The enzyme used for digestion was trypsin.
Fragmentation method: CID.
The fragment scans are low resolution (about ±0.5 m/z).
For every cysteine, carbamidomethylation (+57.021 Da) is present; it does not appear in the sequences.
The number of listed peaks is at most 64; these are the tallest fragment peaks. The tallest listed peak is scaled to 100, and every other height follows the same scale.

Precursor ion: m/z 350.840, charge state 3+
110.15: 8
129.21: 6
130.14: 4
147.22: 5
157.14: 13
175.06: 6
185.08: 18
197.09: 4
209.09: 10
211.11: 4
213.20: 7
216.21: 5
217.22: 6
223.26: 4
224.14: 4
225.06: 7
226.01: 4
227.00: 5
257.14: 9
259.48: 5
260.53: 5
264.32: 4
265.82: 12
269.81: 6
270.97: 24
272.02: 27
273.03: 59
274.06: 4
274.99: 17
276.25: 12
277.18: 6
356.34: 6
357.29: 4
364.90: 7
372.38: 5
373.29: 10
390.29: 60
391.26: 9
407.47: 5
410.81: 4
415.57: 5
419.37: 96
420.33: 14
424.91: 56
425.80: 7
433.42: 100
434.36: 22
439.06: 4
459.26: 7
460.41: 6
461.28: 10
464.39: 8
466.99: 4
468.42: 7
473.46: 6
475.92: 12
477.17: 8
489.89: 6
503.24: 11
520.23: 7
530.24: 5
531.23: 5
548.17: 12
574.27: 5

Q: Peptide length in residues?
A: Its length is 9 residues.

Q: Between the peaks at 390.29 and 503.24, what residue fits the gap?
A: The step is 112.95; leucine or isoleucine (L/I) has residue mass 113.08 and matches it.

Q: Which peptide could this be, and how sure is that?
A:
- DSHHALNTR (confidence 0.99)

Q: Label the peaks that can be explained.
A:
  276.25 y2
  390.29 y3
  503.24 y4
  574.27 y5
  424.91 y7++
  548.17 b5
  274.99 b5++
  157.14 y1-H2O
  185.08 b2-H2O
  265.82 b5-H2O++
  110.15 imm(H)
  391.26 y3 13C

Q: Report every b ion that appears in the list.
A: b5.

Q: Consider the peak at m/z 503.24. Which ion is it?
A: The signal at m/z 503.24 corresponds to y4, namely the last 4 residues (LNTR), charge 1+.

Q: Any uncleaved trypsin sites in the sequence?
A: No site was missed.

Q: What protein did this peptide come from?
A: histidine kinase (B9G79_05075, A0A1Z3N694, Bdellovibrio bacteriovorus), residues 137 to 145.